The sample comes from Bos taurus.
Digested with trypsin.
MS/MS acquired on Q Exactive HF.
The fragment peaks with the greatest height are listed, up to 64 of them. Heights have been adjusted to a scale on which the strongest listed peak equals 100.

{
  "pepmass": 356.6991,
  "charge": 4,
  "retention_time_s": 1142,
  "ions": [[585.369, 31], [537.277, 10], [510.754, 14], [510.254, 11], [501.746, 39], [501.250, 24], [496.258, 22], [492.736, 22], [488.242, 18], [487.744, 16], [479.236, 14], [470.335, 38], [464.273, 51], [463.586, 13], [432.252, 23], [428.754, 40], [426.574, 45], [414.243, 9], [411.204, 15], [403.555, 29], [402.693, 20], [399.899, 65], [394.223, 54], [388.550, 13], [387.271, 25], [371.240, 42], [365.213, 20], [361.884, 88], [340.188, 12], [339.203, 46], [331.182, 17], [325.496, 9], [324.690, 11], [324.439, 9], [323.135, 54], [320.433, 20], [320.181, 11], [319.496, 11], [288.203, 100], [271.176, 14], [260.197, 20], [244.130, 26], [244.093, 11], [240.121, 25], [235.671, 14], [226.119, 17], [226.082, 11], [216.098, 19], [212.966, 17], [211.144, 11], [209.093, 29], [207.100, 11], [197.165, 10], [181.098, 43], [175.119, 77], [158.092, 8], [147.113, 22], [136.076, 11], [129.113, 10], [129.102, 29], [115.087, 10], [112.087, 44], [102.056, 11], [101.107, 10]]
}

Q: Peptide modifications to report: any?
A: No, nothing to report.

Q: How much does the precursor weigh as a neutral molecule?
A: Evaluating 4 × (m/z − 1.00728) gives 1422.767 Da.

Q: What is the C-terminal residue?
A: Arginine, written R.

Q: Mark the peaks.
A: y1 +R 175.119, y2 +I 288.203, y3 +V 387.271, y5 +PT 585.369, y6(2+) +R 371.240, y7(2+) +D 428.754, y8(2+) +A 464.273, y9(3+) +R 361.884, y10(3+) +N 399.899, y11(3+) +P 432.252, y11(4+) 324.439, y1-NH3 158.092, y2-NH3 271.176, b2-H2O 209.093, b3-H2O 323.135, b4-H2O 479.236, b4-H2O(2+) 240.121, b7-H2O(2+) 411.204, b9-H2O(2+) 510.254, a1 102.056, immonium R-NH3 112.087, immonium R 129.113, y11(4+)+i 324.690, b9-H2O(2+)+i 510.754

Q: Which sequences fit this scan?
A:
  EPNRADRPTVIR (confidence 0.99)